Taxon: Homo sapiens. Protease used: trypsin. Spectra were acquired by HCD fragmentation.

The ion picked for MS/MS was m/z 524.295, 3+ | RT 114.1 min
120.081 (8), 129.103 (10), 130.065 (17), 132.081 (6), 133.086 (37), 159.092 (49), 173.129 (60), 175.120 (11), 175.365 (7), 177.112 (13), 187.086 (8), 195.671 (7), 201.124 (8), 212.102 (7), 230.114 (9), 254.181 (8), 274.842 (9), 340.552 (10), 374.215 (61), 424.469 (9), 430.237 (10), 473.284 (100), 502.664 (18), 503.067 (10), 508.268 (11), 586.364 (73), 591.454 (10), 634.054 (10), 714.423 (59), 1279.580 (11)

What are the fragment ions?
175.12 [y1 +R] | 374.22 [y3 +AQ] | 473.28 [y4 +V] | 586.36 [y5 +L] | 714.42 [y6 +Q] | 201.12 [b2 +TV] | 430.24 [b4 +QT] | 173.13 [a2] | 212.10 [QT-H2O internal] | 230.11 [QT internal] | 159.09 [imm W]

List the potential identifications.
1. TVQTLWQQLVAQR (0.99)

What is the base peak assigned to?
m/z 473.284 is identified as y4, representing the last 4 residues (VAQR), charge 1+.

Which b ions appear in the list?
b2 and b4.

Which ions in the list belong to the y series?
y1, y3, y4, y5 and y6.

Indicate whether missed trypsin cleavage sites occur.
No site was missed.